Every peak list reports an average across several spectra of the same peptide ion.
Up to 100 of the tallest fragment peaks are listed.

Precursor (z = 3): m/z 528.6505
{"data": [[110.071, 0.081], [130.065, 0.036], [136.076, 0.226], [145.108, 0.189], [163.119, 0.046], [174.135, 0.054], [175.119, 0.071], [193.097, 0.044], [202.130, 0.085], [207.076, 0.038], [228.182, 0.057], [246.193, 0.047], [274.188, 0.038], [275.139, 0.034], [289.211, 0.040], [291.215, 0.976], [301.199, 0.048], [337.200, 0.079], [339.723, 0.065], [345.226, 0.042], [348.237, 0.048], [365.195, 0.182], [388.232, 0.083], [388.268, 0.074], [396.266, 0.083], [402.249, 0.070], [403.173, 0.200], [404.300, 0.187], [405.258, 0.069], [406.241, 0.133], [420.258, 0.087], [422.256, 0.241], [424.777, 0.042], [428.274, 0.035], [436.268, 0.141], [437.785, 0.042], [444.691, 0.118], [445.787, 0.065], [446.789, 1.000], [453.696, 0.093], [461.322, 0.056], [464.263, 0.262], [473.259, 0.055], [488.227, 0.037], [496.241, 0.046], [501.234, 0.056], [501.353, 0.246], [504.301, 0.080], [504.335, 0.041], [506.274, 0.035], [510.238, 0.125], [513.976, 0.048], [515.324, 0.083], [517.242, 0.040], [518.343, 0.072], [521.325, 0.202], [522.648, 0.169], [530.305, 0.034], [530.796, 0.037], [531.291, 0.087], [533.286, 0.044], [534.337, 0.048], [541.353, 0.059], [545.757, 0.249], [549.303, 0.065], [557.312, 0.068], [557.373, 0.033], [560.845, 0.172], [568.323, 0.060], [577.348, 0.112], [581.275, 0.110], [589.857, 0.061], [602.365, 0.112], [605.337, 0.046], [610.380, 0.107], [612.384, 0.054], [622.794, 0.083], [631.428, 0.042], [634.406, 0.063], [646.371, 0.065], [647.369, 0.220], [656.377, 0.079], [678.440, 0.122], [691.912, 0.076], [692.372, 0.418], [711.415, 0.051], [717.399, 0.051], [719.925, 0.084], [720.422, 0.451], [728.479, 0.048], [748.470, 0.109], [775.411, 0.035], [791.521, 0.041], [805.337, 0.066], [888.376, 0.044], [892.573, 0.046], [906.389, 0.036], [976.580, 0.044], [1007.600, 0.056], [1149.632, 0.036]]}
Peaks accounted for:
291.22	y1
406.24	y2
678.44	y3
339.72	y3^2
791.52	y4
396.27	y4^2
892.57	y5
446.79	y5^2
1007.60	y6
504.30	y6^2
560.85	y7^2
610.38	y8^2
691.91	y9^2
202.13	b1
365.20	b2
464.26	b3
577.35	b4
692.37	b5
589.86	b8^2
647.37	b9^2
274.19	y1-17
388.23	y2-18
437.79	y5-18^2
775.41	b6-18
174.14	a1
337.20	a2
436.27	a3
522.65	precursor-18^3
602.37	internal-DTLK(itraq4)
136.08	imm(Y)
145.11	tag ion
Best hit: (itraq4)-GYVLDTLK(itraq4)DK(itraq4)
Estimated confidence: 99%
Modified residues: an iTRAQ 4-plex tag on the N-terminus, an iTRAQ 4-plex tag on K8 and an iTRAQ 4-plex tag on K10
Elemental formula: C64[13C]9H122N15[15N]3O20
Theoretical neutral mass: 1582.9296 Da

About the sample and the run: In terms of species, the sample is from Plasmodium falciparum. The spectra were recorded with HCD fragmentation.